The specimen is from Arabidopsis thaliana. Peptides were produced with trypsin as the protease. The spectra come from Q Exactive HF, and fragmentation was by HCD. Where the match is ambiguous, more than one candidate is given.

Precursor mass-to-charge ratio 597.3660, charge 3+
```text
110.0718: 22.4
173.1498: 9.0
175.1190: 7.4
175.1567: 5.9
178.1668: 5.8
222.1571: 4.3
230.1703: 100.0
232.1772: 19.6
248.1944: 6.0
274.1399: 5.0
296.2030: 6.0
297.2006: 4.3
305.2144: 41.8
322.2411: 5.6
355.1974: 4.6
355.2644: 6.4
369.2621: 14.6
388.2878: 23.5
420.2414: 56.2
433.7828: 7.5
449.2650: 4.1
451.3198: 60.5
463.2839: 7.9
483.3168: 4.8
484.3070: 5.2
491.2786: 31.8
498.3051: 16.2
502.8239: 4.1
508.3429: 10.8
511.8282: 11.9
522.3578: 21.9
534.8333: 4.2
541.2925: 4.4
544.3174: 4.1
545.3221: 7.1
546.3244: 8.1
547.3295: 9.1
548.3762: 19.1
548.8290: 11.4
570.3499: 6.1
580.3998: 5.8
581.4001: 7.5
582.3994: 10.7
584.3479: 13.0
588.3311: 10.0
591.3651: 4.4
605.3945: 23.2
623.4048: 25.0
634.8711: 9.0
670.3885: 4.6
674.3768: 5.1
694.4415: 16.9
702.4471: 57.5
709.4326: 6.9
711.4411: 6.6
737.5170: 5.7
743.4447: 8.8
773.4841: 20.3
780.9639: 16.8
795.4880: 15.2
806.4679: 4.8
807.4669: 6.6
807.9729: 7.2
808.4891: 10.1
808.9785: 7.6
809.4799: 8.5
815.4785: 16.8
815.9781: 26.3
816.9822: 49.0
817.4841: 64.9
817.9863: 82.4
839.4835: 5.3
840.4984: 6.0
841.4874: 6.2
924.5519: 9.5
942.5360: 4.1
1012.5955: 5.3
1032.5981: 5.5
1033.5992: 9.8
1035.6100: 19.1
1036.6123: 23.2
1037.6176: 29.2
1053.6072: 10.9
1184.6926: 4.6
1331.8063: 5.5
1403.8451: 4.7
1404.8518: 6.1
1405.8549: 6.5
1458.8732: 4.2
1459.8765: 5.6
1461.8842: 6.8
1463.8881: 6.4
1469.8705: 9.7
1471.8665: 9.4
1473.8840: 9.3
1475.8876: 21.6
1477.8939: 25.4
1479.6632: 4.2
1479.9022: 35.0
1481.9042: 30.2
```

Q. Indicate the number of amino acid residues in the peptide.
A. Number of residues: 8.

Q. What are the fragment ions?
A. y_1 +K[TMTpro] at 451.32; y_2 +A at 522.36; y_3 +T at 623.40; y_4 +A at 694.44; y_5 +T at 795.49; b_1 +[TMTpro]-K[TMTpro] at 737.52; b_1^2 at 369.26; b_2^2 +E at 433.78; b_3^2 +E at 498.31; b_4^2 +T at 548.83; b_5^2 +A at 584.35; b_6^2 +T at 634.87; b_7^2 +A at 670.39; y_3-H2O at 605.39; precursor-H2O^3 at 591.37; intact tag at 305.21

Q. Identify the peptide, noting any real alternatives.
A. [TMTpro]-K[TMTpro]EETATAK[TMTpro] (very high, 99%)

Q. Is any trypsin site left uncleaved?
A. 1 missed: after K1.

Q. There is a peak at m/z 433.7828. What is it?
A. The signal at m/z 433.7828 corresponds to b_2^2, namely the first 2 residues (KE), charge 2+.